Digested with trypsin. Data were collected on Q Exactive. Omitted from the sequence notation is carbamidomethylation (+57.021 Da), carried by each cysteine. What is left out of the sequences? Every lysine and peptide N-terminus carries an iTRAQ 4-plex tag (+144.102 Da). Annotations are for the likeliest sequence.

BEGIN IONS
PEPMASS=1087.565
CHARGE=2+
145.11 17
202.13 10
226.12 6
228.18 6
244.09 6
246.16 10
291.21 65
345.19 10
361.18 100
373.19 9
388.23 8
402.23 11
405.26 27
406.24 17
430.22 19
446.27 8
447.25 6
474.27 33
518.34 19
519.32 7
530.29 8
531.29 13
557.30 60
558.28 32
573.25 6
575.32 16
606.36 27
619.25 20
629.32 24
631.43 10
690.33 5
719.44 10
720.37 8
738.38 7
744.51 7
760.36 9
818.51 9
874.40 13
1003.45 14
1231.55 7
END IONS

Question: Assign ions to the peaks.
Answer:
* 291.21 = y1 +K
* 406.24 = y2 +D
* 519.32 = y3 +I
* 606.36 = y4 +S
* 719.44 = y5 +I
* 818.51 = y6 +V
* 246.16 = b1 +T
* 361.18 = b2 +D
* 474.27 = b3 +I
* 575.32 = b4 +T
* 738.38 = b5 +Y
* 388.23 = y2-H2O
* 557.30 = b4-H2O
* 720.37 = b5-H2O
* 446.27 = a3
* 226.12 = internal PAG
* 373.19 = internal PAGF
* 619.25 = internal PAGFMD
* 145.11 = intact tag

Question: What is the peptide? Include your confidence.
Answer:
1. TDITYPAGFMDVISIDK (0.99)

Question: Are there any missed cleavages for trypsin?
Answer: Zero.